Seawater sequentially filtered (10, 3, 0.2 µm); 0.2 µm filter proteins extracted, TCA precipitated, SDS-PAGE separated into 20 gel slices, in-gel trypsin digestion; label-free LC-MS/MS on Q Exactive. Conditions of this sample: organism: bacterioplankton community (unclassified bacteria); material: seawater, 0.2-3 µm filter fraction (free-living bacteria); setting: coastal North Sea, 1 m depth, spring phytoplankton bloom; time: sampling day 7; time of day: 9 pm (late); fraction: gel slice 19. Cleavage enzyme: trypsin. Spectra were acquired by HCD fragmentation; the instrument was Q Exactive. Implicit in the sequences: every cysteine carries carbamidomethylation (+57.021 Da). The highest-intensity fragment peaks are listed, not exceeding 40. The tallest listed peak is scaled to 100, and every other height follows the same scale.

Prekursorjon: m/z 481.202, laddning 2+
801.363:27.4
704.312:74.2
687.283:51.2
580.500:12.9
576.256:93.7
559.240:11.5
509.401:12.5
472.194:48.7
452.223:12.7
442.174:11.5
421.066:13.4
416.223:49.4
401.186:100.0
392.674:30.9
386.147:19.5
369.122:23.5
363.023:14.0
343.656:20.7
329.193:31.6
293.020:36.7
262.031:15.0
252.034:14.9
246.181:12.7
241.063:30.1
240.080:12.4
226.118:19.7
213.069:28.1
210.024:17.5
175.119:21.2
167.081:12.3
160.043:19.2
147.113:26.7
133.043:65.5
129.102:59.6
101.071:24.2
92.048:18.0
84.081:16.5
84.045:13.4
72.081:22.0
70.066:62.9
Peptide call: CPQCSGPR
P(correct): 0.99
Monoisotopic mass: 960.3906 Da | Stretches of unproven order: G6-P7
Explained peaks: imm(P) at 70.066, imm(Q-NH3) at 84.045, imm(Q) at 101.071, a1 at 133.043, y1 at 175.119, int. PQ at 226.118, b2-H2O at 240.080, y3 at 329.193, y6-H2O++ at 343.656, b3-NH3 at 369.122, b3 at 386.147, y7-NH3++ at 392.674, y7++ at 401.186, y4 at 416.223, parent-H2O++ at 472.194, y5 at 576.256, y6-NH3 at 687.283, y6 at 704.312, y7 at 801.363